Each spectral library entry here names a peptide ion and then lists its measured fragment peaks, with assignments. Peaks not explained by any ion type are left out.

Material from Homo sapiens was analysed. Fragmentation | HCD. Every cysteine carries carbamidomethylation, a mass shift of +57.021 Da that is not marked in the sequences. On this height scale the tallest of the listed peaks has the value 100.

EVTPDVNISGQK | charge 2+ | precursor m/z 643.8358
• [129.103, 21] [y1-H2O]
• [130.087, 5] [y1-NH3]
• [147.114, 17] [y1]
• [171.114, 5] [int(TP-CO)]
• [185.093, 35] [int(PD-CO)]
• [199.109, 7] [int(TP)]
• [201.125, 85] [a2]
• [211.110, 37] [b2-H2O]
• [213.089, 60] [int(PD)]
• [214.121, 4] [int(VN)]
• [229.120, 23] [b2]
• [258.147, 5] [y2-NH3]
• [296.129, 4] [int(TPD-H2O)]
• [312.157, 66] [b3-H2O]
• [314.136, 5] [int(TPD)]
• [332.193, 22] [y3]
• [419.228, 64] [y4]
• [426.200, 18] [int(PDVN)]
• [479.257, 19] [y9 2+]
• [524.242, 3] [b5-H2O]
• [532.317, 22] [y5]
• [539.283, 14] [int(PDVNI)]
• [629.332, 4] [y6-NH3]
• [646.357, 60] [y6]
• [745.428, 53] [y7]
• [860.454, 38] [y8]
• [940.483, 5] [y9-NH3]
• [957.504, 100] [y9]
• [1058.550, 19] [y10]
Match probability: 0.99

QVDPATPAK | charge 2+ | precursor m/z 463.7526
• [129.103, 43] [y1-H2O]
• [130.087, 6] [y1-NH3]
• [141.102, 5] [int(PA-CO)]
• [147.113, 27] [y1]
• [169.098, 7] [int(PA)]
• [173.093, 6] [int(AT)]
• [200.140, 45] [a2]
• [210.124, 9] [b2-H2O]
• [211.108, 21] [b2-NH3]
• [218.151, 7] [y2]
• [228.135, 8] [b2]
• [270.147, 16] [int(PAT)]
• [283.668, 7] [y6-H2O 2+]
• [292.674, 57] [y6 2+]
• [315.203, 95] [y3]
• [325.152, 52] [b3-H2O]
• [326.135, 7] [b3-NH3]
• [350.188, 8] [y7 2+]
• [398.239, 6] [y4-H2O]
• [416.254, 28] [y4]
• [423.189, 9] [b4-NH3]
• [454.747, 93] [p-H2O 2+]
• [487.288, 17] [y5]
• [584.342, 100] [y6]
• [594.290, 8] [b6-H2O]
• [699.372, 46] [y7]
• [798.437, 5] [y8]
Match probability: 0.99